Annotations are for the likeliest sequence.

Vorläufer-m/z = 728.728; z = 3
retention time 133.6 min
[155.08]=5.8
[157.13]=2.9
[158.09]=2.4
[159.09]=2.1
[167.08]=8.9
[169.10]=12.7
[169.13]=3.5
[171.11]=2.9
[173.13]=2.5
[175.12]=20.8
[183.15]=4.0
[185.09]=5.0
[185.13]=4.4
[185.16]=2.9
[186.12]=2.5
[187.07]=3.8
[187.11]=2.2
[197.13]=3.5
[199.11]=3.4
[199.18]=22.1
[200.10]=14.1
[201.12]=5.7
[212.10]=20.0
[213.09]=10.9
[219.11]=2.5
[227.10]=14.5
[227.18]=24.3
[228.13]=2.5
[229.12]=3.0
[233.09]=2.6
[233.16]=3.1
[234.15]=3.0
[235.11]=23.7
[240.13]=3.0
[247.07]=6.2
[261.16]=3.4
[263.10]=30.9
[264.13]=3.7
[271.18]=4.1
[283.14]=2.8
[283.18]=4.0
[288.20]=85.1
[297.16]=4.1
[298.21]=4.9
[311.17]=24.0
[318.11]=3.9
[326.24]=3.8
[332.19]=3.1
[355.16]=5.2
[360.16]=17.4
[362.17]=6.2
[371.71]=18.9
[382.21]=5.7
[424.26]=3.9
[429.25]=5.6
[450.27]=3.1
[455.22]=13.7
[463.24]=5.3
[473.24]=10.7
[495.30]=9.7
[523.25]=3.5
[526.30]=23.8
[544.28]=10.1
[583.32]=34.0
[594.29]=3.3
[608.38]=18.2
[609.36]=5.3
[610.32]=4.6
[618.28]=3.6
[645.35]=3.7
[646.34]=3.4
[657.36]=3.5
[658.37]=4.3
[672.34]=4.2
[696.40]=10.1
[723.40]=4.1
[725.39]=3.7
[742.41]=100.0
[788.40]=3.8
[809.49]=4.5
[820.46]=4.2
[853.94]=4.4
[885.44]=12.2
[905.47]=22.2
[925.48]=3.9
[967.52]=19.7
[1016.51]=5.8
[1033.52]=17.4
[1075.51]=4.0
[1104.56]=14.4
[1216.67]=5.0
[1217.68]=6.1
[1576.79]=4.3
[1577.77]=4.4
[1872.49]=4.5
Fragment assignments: y1 at 175.12 | y2 at 288.20 | y5 at 645.35 | y6 at 742.41 | y6++ at 371.71 | y7 at 905.47 | y8 at 1033.52 | y9 at 1104.56 | y13 at 1576.79 | b2 at 227.18 | b3 at 298.21 | b6 at 608.38 | b8 at 820.46 | b9 at 967.52 | y1-NH3 at 158.09 | y2-NH3 at 271.18 | y8-NH3 at 1016.51 | y9-NH3++ at 544.28 | a2 at 199.18 | LA-CO internal at 157.13 | AP internal at 169.10 | VP-CO internal at 169.13 | PD-CO internal at 185.09 | LA internal at 185.13 | VP internal at 197.13 | PE-CO internal at 199.11 | AQ internal at 200.10 | ID-CO internal at 201.12 | PN internal at 212.10 | PD internal at 213.09 | PE internal at 227.10 | ID internal at 229.12 | FL-CO internal at 233.16 | DF-CO internal at 235.11 | FL internal at 261.16 | DF internal at 263.10 | APN internal at 283.14 | PNV internal at 311.17 | FLA internal at 332.19 | PDF internal at 360.16 | APNV internal at 382.21 | PDFL internal at 473.24 | PNVPD internal at 523.25 | PDFLAQ internal at 672.34
Top candidate: LLAPNVPDFLAQYPEIDIR (confidence 0.99)
Modifications: none; Chemical formula: C102H158N24O29; Calculated mass: 2183.1627 Da; Bond coverage: 12 of 18; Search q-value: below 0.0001; Protein: Transcriptional regulator, LysR family (SPO0870, Q5LV32); Position in protein: 106-124; Species: Ruegeria pomeroyi

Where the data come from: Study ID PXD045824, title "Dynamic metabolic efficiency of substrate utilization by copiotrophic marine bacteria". Species listed for the study: Alteromonas macleodii and Ruegeria pomeroyi DSS-3. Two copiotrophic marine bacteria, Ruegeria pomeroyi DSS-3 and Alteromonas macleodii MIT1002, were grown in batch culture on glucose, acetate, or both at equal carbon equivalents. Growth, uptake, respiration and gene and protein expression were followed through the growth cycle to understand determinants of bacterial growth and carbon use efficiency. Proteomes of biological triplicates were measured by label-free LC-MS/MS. Cleaved with trypsin. Run on Orbitrap Fusion.